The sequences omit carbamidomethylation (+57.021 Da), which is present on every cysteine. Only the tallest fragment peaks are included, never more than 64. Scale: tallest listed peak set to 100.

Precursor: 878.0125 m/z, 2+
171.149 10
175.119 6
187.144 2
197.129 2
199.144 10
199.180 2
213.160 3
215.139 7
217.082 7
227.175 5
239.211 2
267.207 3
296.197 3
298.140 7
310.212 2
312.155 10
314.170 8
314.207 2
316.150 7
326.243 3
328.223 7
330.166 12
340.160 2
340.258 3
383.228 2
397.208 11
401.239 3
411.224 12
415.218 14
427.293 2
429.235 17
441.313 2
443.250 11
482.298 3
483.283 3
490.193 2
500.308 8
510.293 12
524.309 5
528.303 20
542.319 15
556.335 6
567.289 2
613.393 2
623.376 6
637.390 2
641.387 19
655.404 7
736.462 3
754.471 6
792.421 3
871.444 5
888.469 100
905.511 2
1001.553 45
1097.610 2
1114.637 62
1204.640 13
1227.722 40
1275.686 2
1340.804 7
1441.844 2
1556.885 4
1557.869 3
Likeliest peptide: VVDTLIIIPNQNLFR - confident, 99%
Mods: none
Chemical formula: C81H135N21O22
Monoisotopic mass: 1754.0091 Da
Precursor mass error: +0.8 ppm
From protein: Cell division protein FtsZ (ftsZ, A1BAK7)
Location: 162-176
Organism: Paracoccus denitrificans
Assignments:
* 171.149 = a(2)
* 175.119 = y(1)
* 187.144 = int(TL-CO)
* 197.129 = int(TL-H2O)
* 199.144 = b(2)
* 199.180 = int(LI-CO)
* 215.139 = int(TL)
* 217.082 = int(DT)
* 227.175 = int(LI)
* 298.140 = int(VDT-H2O)
* 310.212 = int(TLI-H2O)
* 312.155 = int(DTL-H2O)
* 314.170 = b(3)
* 316.150 = int(VDT)
* 328.223 = int(TLI)
* 330.166 = int(DTL)
* 340.160 = int(PNQ)
* 340.258 = int(LII)
* 397.208 = b(4)-H2O
* 415.218 = b(4)
* 429.235 = int(VDTL)
* 443.250 = int(DTLI)
* 500.308 = a(5)
* 510.293 = b(5)-H2O
* 528.303 = b(5)
* 567.289 = int(PNQNL)
* 613.393 = a(6)
* 623.376 = b(6)-H2O
* 641.387 = b(6)
* 736.462 = b(7)-H2O
* 754.471 = b(7)
* 871.444 = y(7)-NH3
* 888.469 = y(7)
* 1001.553 = y(8)
* 1097.610 = y(9)-NH3
* 1114.637 = y(9)
* 1227.722 = y(10)
* 1340.804 = y(11)
* 1441.844 = y(12)
* 1556.885 = y(13)

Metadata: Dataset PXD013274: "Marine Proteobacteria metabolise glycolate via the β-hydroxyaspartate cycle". Organism: Paracoccus denitrificans PD1222. Conditions of this sample: strain: PD1222; material: cells; time: mid-exponential phase; extract: SDS lysate, tryptic peptides (SP3). The protease used was trypsin. Instrument used: Q Exactive.